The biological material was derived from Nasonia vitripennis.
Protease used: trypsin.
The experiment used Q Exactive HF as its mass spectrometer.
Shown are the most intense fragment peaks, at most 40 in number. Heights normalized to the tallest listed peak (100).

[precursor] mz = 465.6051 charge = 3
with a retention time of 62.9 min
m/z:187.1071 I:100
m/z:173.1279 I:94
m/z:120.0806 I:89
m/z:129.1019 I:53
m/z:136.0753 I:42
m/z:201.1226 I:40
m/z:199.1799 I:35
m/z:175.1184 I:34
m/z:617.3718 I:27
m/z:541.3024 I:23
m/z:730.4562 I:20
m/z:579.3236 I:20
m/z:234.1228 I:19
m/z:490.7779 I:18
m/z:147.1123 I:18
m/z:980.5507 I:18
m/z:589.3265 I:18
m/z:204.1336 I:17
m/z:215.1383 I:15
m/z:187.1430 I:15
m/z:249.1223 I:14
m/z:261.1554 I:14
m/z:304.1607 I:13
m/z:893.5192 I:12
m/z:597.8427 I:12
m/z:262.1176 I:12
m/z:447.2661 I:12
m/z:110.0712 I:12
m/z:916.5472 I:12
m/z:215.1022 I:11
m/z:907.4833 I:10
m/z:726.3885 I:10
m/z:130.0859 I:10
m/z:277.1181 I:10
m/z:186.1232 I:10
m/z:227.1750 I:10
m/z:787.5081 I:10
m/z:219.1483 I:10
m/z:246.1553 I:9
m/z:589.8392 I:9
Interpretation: SLLTSYLNTVKR
Assignment confidence: almost certain, 99%
Modifications: none
Elemental formula: C62H107N17O19
Precursor mass error: +0.4 ppm
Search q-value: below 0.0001
Measured neutral mass: 1393.793 Da
Peak labels: 136.0753: immonium Y; 173.1279: a2; 175.1184: y1; 201.1226: b2; 447.2661: y7++; 490.7779: y8++; 541.3024: y9++; 589.3265: y10-NH3++; 597.8427: y10++; 617.3718: y5; 730.4562: y6; 893.5192: y7; 980.5507: y8